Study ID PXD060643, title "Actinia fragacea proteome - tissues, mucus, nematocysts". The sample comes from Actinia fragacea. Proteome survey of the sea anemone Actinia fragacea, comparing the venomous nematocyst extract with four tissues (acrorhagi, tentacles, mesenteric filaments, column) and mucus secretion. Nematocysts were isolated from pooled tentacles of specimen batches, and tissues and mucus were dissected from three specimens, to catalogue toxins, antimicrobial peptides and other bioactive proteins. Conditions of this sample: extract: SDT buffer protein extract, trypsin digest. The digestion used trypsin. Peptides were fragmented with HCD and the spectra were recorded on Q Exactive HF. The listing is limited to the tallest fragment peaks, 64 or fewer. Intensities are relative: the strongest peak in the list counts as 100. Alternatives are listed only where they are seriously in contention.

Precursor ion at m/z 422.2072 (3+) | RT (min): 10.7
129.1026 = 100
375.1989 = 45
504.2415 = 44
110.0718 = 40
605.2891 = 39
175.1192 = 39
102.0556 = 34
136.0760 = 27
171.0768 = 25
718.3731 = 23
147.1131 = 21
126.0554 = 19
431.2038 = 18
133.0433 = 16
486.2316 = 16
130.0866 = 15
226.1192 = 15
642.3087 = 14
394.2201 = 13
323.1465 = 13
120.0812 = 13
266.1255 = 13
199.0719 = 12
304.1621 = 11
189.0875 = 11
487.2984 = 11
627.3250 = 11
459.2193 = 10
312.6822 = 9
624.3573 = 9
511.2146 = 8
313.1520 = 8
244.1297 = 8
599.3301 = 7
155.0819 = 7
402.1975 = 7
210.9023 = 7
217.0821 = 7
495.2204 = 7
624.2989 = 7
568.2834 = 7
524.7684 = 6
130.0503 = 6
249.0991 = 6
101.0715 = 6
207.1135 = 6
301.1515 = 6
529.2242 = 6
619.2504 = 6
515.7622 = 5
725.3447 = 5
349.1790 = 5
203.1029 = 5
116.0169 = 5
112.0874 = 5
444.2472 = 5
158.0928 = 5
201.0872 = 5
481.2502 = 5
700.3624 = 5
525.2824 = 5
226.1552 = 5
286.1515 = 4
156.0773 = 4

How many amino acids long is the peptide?
Peptide length = 11 residues.

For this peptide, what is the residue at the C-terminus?
Arginine [R].

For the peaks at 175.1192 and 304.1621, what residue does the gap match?
The match is glutamate (E): gap 129.0429, residue mass 129.0426.

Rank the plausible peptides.
1. ESSDKLTEAER	0.99

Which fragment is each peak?
175.1192 → y(1)
304.1621 → y(2)
375.1989 → y(3)
504.2415 → y(4)
605.2891 → y(5)
718.3731 → y(6)
481.2502 → y(8)++
524.7684 → y(9)++
568.2834 → y(10)++
217.0821 → b(2)
158.0928 → y(1)-NH3
286.1515 → y(2)-H2O
486.2316 → y(4)-H2O
700.3624 → y(6)-H2O
515.7622 → y(9)-H2O++
199.0719 → b(2)-H2O
529.2242 → b(5)-H2O
642.3087 → b(6)-H2O
102.0556 → a(1)
189.0875 → a(2)
444.2472 → int(SDKL)
112.0874 → immonium R-NH3

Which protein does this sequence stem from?
Tropomyosin-2-like (LOC116301538, A0A6P8IIC1, Actinia tenebrosa), residues 117 to 127.

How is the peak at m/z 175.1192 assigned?
At m/z 175.1192: y(1), corresponding to the last residue (R), charge 1+.

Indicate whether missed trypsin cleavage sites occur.
The peptide has 1, after K5.

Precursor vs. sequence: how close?
+4.3 ppm, based on a calculated m/z of 422.2054.